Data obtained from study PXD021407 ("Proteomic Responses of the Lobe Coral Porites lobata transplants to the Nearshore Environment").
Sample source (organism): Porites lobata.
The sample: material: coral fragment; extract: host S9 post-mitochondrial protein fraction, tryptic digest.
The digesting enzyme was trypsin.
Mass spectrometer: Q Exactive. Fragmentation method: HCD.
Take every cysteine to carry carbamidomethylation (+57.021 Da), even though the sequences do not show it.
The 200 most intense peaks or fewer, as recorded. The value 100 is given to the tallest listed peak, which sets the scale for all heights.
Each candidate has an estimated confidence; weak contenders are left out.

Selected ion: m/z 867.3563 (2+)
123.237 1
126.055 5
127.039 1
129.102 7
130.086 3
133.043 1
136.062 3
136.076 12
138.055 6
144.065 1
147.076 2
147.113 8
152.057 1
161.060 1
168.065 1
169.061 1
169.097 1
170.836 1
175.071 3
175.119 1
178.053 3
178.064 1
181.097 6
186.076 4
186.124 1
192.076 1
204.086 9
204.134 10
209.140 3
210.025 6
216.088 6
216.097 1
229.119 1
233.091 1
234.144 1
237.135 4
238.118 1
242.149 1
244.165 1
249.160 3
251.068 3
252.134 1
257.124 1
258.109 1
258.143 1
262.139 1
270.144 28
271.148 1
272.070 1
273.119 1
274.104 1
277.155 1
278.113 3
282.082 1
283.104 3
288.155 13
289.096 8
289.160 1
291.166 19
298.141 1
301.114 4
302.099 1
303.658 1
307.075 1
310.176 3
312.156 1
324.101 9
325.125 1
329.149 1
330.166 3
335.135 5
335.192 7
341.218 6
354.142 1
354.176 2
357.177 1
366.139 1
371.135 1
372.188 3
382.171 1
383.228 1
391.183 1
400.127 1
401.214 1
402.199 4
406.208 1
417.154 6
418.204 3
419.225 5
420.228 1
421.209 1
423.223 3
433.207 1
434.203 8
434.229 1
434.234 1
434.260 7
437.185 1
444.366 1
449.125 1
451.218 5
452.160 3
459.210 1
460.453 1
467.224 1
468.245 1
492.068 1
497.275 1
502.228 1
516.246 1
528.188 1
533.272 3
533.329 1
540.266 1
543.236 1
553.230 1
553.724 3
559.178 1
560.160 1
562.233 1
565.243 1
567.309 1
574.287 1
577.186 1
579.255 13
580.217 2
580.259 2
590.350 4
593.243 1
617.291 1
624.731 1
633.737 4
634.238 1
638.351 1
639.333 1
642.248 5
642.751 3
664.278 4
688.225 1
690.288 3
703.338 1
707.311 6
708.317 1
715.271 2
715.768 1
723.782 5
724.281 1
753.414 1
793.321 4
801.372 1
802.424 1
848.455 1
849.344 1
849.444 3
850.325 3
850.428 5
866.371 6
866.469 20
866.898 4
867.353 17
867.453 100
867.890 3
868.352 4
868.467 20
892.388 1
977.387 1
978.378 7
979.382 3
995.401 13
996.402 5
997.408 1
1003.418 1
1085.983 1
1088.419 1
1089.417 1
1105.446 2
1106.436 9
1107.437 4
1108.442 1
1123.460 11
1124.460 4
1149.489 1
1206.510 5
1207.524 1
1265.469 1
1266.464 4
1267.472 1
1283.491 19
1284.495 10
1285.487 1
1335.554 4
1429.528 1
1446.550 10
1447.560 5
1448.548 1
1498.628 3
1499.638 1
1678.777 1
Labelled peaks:
y1 147.113
y2 204.134
y3 291.166
y4 419.225
y5 579.255
y6 707.311
y8 995.401
y9 1123.460
y9++ 562.233
y10 1283.491
y10++ 642.248
y11 1446.550
y11++ 723.782
b2 175.071
b3 288.155
b4 451.218
y1-H2O 129.102
y1-NH3 130.086
y2-H2O 186.124
y4-H2O 401.214
y4-NH3 402.199
y6-NH3 690.288
y8-H2O 977.387
y8-NH3 978.378
y9-H2O 1105.446
y9-NH3 1106.436
y9-H2O++ 553.230
y9-NH3++ 553.724
y10-H2O 1265.469
y10-NH3 1266.464
y10-NH3++ 633.737
y11-NH3 1429.528
y11-NH3++ 715.271
b3-H2O 270.144
b4-H2O 433.207
b5-H2O 593.243
a2 147.076
a4 423.223
parent++ 867.353
QS internal 216.097
IY-CO internal 249.160
QQ internal 257.124
QSG internal 273.119
IY internal 277.155
CQ internal 289.096
YC internal 324.101
CQQ internal 417.154
IYC internal 437.185
CQC internal 449.125
YCQ internal 452.160
IYCQ internal 565.243
CQQC internal 577.186
YCQQ internal 580.217
imm C(cam) 133.043
imm Y 136.076
b3-H2O 13C 271.148
b3 13C 289.160
y4 13C 420.228
y5 13C 580.259
y10-NH3++ 13C 634.238
y10++ 13C 642.751
y6 13C 708.317
y11-NH3++ 13C 715.768
y11++ 13C 724.281
y8-NH3 13C 979.382
y8 13C 996.402
y8 13C2 997.408
y9-NH3 13C 1107.437
y9-NH3 13C2 1108.442
y9 13C 1124.460
y10-NH3 13C 1267.472
y10 13C 1284.495
y11 13C 1447.560
Possible identities:
1. SSIYCQQCQCQSGK: 99%
Modified residues: only the fixed ones
Calculated mass: 1732.6967 Da
Error: +0.8 ppm
Matched intensity: 48%
Cleavages seen: 11 of 13
Species: Porites lobata
Measured neutral mass: 1732.698 Da
Order not shown by the fragments: Q7-C8